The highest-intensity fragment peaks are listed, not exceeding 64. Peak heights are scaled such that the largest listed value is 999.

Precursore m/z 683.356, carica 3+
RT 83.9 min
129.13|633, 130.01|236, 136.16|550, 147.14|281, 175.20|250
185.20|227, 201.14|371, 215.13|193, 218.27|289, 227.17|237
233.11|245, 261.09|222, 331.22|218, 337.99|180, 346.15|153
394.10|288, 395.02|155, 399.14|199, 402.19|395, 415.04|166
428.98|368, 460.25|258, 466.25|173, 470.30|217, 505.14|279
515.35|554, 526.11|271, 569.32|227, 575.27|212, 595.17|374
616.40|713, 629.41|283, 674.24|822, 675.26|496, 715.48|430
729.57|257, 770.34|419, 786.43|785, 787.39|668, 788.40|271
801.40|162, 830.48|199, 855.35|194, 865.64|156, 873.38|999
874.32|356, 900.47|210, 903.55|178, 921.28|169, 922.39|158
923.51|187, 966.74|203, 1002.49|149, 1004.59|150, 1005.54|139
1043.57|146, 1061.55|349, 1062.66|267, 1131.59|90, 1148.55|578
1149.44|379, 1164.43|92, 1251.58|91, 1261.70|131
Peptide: MQNSNVLISGMSGLGVEIAK, 99%
PTMs: none
Formula: C86H150N24O29S2
Monoisotopic mass: 2047.0442 Da
Cleavages seen: 13 of 19
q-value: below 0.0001
Measured neutral mass: 2047.046 Da
Order not shown by the fragments: M1-V6, G15-V16
Peak identities: 147.14 -> y1, 218.27 -> y2, 331.22 -> y3, 460.25 -> y4, 616.40 -> y6, 729.57 -> y7, 786.43 -> y8, 873.38 -> y9, 1004.59 -> y10, 1061.55 -> y11, 1148.55 -> y12, 1261.70 -> y13, 674.24 -> b6, 900.47 -> b8, 129.13 -> y1-H2O, 201.14 -> y2-NH3, 1043.57 -> y11-H2O, 1131.59 -> y12-NH3, 770.34 -> b7-NH3, 346.15 -> a3, 575.27 -> b5 or y12++, 874.32 -> y9 iso1, 1062.66 -> y11 iso1, 1149.44 -> y12 iso1

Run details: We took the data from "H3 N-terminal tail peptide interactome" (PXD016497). Sample origin: Xenopus laevis. Sample conditions: material: egg extract; extract: biotinylated H3.3 N-terminal tail peptide pull-down, streptavidin beads. Digestion of the proteins employed trypsin. The measurements used Orbitrap Fusion as the mass spectrometer and HCD for fragmentation. Fragment tolerance: 0.5 m/z.